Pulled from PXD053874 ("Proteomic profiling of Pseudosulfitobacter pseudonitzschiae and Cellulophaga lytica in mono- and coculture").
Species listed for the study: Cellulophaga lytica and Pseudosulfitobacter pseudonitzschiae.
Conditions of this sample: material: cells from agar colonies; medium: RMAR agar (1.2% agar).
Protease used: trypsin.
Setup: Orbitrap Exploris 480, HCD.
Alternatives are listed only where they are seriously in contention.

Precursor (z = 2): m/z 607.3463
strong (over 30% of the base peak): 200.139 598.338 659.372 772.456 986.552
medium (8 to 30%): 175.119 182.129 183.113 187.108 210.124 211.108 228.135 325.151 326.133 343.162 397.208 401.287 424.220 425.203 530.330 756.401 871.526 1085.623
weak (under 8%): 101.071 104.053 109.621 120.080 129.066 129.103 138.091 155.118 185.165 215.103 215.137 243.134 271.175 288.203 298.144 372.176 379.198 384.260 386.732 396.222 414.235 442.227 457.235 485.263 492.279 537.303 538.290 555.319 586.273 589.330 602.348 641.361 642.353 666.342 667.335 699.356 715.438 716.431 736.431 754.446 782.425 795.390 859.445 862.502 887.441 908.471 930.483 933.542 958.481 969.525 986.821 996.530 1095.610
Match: QVDVIEEILR
Confidence in the match: high
Molecular formula: C53H92N14O18; Explained intensity: 81%; Bond coverage: 9 of 9; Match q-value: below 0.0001; Protein match: Phenylalanine--tRNA ligase beta subunit (pheT, F0R9Z1); Location: 472-481; Protein's organism: Cellulophaga lytica; Neutral mass: 1212.678 Da; Residues the ladder does not order: none
Fragment ions: 101.071 = a1, 175.119 = y1, 187.108 = internal-VD-CO, 200.139 = a2, 210.124 = b2-H2O, 211.108 = b2-NH3, 215.103 = internal-VD, 215.137 = internal-IE-CO, 228.135 = b2, 243.134 = internal-IE, 271.175 = y2-NH3, 288.203 = y2, 325.151 = b3-H2O, 326.133 = b3-NH3, 343.162 = b3, 372.176 = internal-IEE, 384.260 = y3-NH3, 386.732 = y6(2+), 401.287 = y3, 414.235 = a4, 424.220 = b4-H2O, 425.203 = b4-NH3, 442.227 = b4, 485.263 = y8-NH3(2+), 530.330 = y4, 537.303 = b5-H2O, 538.290 = b5-NH3, 555.319 = b5, 598.338 = prec-H2O(2+), 641.361 = y5-H2O, 659.372 = y5, 666.342 = b6-H2O, 667.335 = b6-NH3, 754.446 = y6-H2O, 772.456 = y6, 795.390 = b7-H2O, 871.526 = y7, 908.471 = b8-H2O, 969.525 = y8-NH3, 986.552 = y8, 1085.623 = y9
Another precursor seems to contribute: IRGVESNMAFLDNILK [z=3] - 602.348 = y5, 642.353 = b6, 715.438 = y6, 756.401 = b7, 862.502 = y7, 887.441 = b8, 933.542 = y8, 958.481 = b9